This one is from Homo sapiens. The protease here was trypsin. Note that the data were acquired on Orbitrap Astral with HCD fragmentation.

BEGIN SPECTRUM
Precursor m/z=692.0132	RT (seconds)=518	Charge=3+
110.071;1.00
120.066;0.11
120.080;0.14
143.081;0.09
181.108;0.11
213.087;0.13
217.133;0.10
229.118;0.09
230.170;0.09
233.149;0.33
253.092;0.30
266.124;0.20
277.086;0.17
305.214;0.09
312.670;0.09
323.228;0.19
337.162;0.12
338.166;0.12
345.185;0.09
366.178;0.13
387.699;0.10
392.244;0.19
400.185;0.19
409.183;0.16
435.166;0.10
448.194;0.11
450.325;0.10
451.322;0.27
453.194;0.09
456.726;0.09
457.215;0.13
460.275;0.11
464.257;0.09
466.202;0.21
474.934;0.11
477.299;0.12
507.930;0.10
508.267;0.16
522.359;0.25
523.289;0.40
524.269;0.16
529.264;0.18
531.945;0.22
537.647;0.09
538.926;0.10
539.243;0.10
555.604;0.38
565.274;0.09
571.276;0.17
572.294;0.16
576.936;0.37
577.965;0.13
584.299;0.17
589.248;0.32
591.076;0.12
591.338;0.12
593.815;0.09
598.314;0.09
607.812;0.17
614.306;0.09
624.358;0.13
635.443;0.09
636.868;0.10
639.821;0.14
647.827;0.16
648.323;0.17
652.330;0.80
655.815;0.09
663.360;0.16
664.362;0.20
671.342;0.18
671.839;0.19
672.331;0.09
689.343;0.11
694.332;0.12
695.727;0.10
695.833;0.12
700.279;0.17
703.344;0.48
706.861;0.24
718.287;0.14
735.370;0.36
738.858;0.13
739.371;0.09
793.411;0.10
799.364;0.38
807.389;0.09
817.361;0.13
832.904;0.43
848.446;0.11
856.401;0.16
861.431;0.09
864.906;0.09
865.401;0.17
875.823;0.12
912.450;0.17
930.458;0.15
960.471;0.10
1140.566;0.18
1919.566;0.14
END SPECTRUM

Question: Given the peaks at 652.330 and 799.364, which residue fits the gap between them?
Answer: Here the gap is 147.034, a match for methionine (M) with oxidation with its residue mass of 147.035.

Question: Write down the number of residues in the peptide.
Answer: The peptide has 15 residues.

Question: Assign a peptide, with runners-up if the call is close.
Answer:
1. [TMTpro]-SMEM[Oxidation]LVEHQAHDILT (almost certain)

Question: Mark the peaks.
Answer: [(110.071, "immonium H"), (120.066, "y1"), (233.149, "y2"), (305.214, "whole tag"), (337.162, "internal HQA"), (366.178, "internal VEH"), (392.244, "b1"), (466.202, "internal EHQA"), (523.289, "b2"), (598.314, "y5"), (652.330, "b3"), (694.332, "b9-H2O 2+"), (703.344, "b9 2+"), (735.370, "b4-CH4SO"), (738.858, "b10 2+"), (799.364, "b4"), (807.389, "b11 2+"), (848.446, "b5-CH4SO"), (856.401, "b12-NH3 2+"), (864.906, "b12 2+"), (865.401, "b12 2+ isotope"), (912.450, "b5"), (1140.566, "b7")]

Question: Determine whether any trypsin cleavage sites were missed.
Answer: No site was missed.

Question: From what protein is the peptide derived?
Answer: 26S proteasome non-ATPase regulatory subunit 13 (PSMD13, Q9UNM6), residues 362 to 376.

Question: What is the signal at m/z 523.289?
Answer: The ion b2 accounts for m/z 523.289: the first 2 residues (SM), charge 1+.

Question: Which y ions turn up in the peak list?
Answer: y1, y2 and y5.